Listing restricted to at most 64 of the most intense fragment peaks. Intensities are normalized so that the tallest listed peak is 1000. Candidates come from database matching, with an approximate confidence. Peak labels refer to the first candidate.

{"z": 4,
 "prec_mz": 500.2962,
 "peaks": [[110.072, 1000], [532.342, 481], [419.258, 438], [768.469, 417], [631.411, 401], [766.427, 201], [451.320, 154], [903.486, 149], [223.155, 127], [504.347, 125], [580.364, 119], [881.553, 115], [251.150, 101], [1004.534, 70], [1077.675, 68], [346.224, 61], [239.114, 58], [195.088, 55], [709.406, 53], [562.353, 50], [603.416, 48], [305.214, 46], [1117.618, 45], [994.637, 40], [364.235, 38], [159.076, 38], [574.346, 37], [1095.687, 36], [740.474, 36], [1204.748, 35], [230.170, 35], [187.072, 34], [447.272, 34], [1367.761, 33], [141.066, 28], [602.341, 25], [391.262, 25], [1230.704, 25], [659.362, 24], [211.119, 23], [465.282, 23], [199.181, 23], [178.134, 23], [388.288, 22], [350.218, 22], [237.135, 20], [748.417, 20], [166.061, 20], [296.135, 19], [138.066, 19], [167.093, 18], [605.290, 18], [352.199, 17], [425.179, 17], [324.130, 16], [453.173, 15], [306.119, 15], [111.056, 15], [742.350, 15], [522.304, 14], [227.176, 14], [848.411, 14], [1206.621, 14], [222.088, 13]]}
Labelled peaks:
451.32	y1
580.36	y2
709.41	y3
766.43	y4
903.49	y5
1004.53	y6
1117.62	y7
1230.70	y8
1367.76	y9
419.26	b1
532.34	b2
631.41	b3
768.47	b4
881.55	b5
994.64	b6
1095.69	b7
562.35	y2-H2O
748.42	y4-H2O
1077.68	b7-H2O
391.26	a1
504.35	a2
603.42	a3
740.47	a4
159.08	internal GE-CO
167.09	internal HG-CO
187.07	internal GE
195.09	internal HG
199.18	internal II-CO
211.12	internal TH-CO
223.16	internal HI-CO
227.18	internal II
237.14	internal VH
239.11	internal TH
251.15	internal HI
296.14	internal THG
306.12	internal HGE-H2O
324.13	internal HGE
350.22	internal LVH
352.20	internal ITH
364.24	internal HII
425.18	internal THGE
453.17	internal HGEE
465.28	internal HIIT
110.07	Imm-H
305.21	whole tag
Match: (+304.21)-NLVHIITHGEEK(+304.21)
Reliability: 0.99
Formula: C77[13C]14H150N20[15N]4O25
Calculated monoisotopic mass: 1997.1555 Da
Backbone bonds with an ion: 11 of 11
Protein match: Myosin regulatory light chain 2, ventricular/cardiac muscle isoform (MYL2, P10916)
Protein positions: 154-165
Neutral mass: 1997.156 Da

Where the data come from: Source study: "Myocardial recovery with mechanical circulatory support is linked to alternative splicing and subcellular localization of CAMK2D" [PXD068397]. Source species: Homo sapiens. Enzyme: trypsin. Analysis was carried out on Q Exactive HF-X. Note that fragments of known charge are reported as if singly charged.